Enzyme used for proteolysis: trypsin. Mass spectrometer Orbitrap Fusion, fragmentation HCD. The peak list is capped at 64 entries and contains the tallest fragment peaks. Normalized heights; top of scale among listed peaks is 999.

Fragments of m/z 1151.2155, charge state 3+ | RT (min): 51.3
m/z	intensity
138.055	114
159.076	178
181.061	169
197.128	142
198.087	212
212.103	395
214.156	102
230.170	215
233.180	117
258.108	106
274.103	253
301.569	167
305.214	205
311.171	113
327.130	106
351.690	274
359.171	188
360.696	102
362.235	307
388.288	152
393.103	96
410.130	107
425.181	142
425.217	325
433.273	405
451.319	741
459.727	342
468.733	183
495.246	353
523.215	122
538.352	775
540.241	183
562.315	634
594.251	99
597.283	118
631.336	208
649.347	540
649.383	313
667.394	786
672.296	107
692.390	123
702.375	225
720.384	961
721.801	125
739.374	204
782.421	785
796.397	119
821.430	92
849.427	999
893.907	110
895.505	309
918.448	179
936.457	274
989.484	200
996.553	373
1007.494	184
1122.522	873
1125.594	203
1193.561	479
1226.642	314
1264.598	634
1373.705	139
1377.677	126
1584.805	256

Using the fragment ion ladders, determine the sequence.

Neutral precursor mass: 3450.625 Da, from m/z 1151.2155 at charge 3+.

The y series goes from the C-terminus, and its starting value is water plus a proton (19.018):
y1 451.319: +432.301 = K(+304.21)
y2 538.352: +87.033 = S
y3 667.394: +129.042 = E
y4 782.421: +115.027 = D
y5 895.505: +113.084 = L/I
y6 996.553: +101.048 = T
y7 1125.594: +129.041 = E
y8 1226.642: +101.048 = T
y9 1373.705: +147.063 = F
y11 1584.805: +211.100 = perhaps N + P (order unknown)
Gap between the last y ion and the whole peptide (MH+): 1866.83 = a gap, not read here

b-ion ladder, read starting at the N-terminus, from a single proton (1.007):
b1 362.235: +361.228 = G with the terminal +304.21
b2 433.273: +71.038 = A
b3 562.315: +129.042 = E
b4 649.347: +87.032 = S
b5 720.384: +71.037 = A
b6 849.427: +129.043 = E
b7 936.457: +87.030 = S
b8 1007.494: +71.037 = A
b9 1122.522: +115.028 = D
b10 1193.561: +71.039 = A
b11 1264.598: +71.037 = A
b12 1377.677: +113.079 = L/I

Between the cleavages of b 1377.677 and y 1584.805, by the precursor mass: 490.16 = a gap, not read here

Combined: [TMTpro]-GAESAESADAAL[490.16][211.100]FTETLDESK[TMTpro]. These steps give only the mass of each gap. L = Leu or Ile.

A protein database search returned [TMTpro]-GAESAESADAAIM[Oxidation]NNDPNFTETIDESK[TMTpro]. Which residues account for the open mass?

490.16: M[Oxidation]NND, 490.148 by calculation
211.100: PN, 211.096 by calculation
Peptide mass: 3450.623 Da (calculated).

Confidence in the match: confident
Marked peaks:
* 159.076 = int SA
* 212.103 = int PN
* 258.108 = int ADA
* 274.103 = int SAD
* 305.214 = intact tag
* 327.130 = int NDP
* 359.171 = int PNF
* 362.235 = b1
* 433.273 = b2
* 451.319 = y1
* 538.352 = y2
* 562.315 = b3
* 631.336 = b4-H2O
* 649.347 = b4
* 649.383 = y3-H2O
* 667.394 = y3
* 692.390 = a5
* 702.375 = b5-H2O
* 720.384 = b5
* 782.421 = y4
* 821.430 = a6
* 849.427 = b6
* 895.505 = y5
* 918.448 = b7-H2O
* 936.457 = b7
* 989.484 = b8-H2O
* 996.553 = y6
* 1007.494 = b8
* 1122.522 = b9
* 1125.594 = y7
* 1193.561 = b10
* 1226.642 = y8
* 1264.598 = b11
* 1373.705 = y9
* 1377.677 = b12
* 1584.805 = y11